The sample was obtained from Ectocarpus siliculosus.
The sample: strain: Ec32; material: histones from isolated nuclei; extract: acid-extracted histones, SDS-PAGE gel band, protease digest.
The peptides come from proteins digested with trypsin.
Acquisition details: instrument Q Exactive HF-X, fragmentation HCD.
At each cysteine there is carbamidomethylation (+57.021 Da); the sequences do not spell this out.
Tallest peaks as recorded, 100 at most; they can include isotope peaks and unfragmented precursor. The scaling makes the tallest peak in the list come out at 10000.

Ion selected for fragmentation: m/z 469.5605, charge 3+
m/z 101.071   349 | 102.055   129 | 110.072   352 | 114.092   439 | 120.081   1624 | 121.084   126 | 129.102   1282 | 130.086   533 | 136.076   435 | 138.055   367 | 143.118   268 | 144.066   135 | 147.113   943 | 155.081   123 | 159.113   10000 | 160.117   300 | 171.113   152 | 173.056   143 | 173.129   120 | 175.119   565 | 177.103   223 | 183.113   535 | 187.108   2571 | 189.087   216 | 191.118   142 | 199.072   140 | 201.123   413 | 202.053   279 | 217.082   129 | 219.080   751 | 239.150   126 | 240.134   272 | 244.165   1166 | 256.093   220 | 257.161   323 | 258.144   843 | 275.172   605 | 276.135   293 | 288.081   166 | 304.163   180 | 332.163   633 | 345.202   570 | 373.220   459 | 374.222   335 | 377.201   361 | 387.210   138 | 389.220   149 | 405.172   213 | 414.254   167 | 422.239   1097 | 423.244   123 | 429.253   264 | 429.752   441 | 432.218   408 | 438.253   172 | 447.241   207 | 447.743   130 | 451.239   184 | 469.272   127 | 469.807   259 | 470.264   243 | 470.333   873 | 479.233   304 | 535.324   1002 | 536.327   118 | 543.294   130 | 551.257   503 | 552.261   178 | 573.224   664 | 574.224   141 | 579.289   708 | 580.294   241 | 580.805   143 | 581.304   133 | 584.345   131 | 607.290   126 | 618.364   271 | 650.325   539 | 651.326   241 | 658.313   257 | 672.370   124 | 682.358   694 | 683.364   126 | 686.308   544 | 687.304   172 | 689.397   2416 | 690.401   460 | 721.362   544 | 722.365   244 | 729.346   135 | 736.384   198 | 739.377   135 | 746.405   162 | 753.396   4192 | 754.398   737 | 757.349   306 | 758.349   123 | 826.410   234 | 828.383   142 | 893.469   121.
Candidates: {"DRDEGLAAFQER": "very likely, 90%"}
Mods: none
Elemental formula: C58H91N19O22
Calculated monoisotopic mass: 1405.6586 Da
Cleavages seen: 7 of 11
Observed mass: 1405.660 Da
Annotation:
- y1, 175.12
- y2, 304.16
- y3, 432.22
- y4, 579.29
- y5, 650.33
- y6, 721.36
- b5, 573.22
- b6, 686.31
- b7, 757.35
- b8, 828.38
- a6, 658.31
- imm Q, 101.07
- imm E, 102.06
- imm F, 120.08
- imm F 13C, 121.08
- b5 13C, 574.22
- y4 13C, 580.29
- y5 13C, 651.33
- y6 13C, 722.37
- b7 13C, 758.35
Probable co-eluting peptide: SVAM[Oxidation]IFQK [z=2] - y1 147.11, b2 187.11, b3 258.14, y2 275.17, y3 422.24, y4 535.32, y5 682.36, y6 753.40